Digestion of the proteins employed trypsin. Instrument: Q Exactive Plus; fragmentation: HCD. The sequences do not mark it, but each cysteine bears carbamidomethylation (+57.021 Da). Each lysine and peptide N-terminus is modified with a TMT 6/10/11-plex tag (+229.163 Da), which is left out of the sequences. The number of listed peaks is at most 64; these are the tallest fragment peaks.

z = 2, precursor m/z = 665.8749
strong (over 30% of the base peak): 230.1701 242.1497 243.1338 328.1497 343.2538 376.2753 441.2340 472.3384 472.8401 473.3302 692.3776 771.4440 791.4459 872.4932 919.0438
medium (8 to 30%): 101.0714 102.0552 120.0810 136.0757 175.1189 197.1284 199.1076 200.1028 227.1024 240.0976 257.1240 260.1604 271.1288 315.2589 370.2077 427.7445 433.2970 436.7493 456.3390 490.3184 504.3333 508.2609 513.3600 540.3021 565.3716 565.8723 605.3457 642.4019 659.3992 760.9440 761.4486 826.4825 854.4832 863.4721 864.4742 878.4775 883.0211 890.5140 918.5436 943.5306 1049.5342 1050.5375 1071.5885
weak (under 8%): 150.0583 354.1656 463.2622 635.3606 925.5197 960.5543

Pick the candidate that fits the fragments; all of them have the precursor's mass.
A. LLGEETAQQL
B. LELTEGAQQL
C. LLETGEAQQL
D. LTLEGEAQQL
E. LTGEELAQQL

Answer: A
Matched fragment ions of the b and y series: 9 for A, 5 for B, 6 for C, 5 for D and 5 for E.

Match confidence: 99%
Fragment ions: 101.07 -> immonium Q | 102.06 -> immonium E | 230.17 -> intact tag | 242.15 -> y2-H2O | 243.13 -> y2-NH3 | 260.16 -> y2 | 315.26 -> a1 | 343.25 -> b1 | 370.21 -> y3-H2O | 456.34 -> b2 | 513.36 -> b3 | 642.40 -> b4 | 771.44 -> b5 | 854.48 -> b6-H2O | 872.49 -> b6 | 925.52 -> b7-H2O | 943.53 -> b7 | 1071.59 -> b8